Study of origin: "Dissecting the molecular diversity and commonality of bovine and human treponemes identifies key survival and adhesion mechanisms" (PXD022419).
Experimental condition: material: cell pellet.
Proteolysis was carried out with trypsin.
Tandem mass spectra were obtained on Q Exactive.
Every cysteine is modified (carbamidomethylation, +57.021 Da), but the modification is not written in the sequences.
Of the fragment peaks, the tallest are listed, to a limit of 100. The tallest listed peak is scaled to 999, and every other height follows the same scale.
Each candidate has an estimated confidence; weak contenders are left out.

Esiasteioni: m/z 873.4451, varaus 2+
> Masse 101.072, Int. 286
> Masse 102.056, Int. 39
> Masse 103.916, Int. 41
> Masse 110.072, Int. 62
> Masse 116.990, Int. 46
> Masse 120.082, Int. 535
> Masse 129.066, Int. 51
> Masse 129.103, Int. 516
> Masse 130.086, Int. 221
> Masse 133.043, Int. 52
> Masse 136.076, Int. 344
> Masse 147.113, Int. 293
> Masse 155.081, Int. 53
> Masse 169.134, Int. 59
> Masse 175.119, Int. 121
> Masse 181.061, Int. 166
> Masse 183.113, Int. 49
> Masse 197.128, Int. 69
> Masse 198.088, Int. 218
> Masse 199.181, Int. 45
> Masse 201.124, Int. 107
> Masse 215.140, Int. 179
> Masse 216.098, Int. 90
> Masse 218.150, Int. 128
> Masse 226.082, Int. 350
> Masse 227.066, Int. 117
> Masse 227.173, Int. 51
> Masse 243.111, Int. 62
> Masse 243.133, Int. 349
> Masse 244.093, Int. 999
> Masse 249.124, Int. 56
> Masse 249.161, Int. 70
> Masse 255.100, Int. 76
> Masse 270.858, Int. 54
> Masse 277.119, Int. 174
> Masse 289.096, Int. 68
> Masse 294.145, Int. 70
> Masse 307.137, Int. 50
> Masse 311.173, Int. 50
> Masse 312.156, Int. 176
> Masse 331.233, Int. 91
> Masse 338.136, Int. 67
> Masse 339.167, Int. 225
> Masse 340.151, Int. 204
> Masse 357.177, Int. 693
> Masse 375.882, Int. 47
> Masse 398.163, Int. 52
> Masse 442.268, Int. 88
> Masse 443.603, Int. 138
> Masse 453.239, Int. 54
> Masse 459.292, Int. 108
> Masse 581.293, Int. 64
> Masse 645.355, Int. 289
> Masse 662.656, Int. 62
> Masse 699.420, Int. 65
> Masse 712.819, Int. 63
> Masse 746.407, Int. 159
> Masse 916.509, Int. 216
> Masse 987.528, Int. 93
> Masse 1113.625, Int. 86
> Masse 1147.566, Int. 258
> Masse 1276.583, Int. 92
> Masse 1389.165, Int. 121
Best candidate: QDILECAGLTGEQLAK
Probability correct: 99%
Precursor mass error: +5.2 ppm; Measured neutral mass: 1744.876 Da
Fragment annotation: 101.072 a1; 102.056 immonium E; 129.066 internal AG; 129.103 y1-H2O; 130.086 y1-NH3; 133.043 immonium C(cam); 147.113 y1; 197.128 internal LT-H2O; 199.181 internal IL-CO; 201.124 y2-NH3; 215.140 internal LT; 216.098 a2; 218.150 y2; 226.082 b2-H2O; 227.066 b2-NH3; 227.173 internal IL; 243.133 internal LE; 244.093 b2; 289.096 internal CAG; 331.233 y3; 339.167 b3-H2O; 340.151 b3-NH3; 357.177 b3; 442.268 y4-NH3; 453.239 b4-NH3; 459.292 y4; 581.293 b5-H2O; 645.355 y6; 746.407 y7; 916.509 y9; 1147.566 y11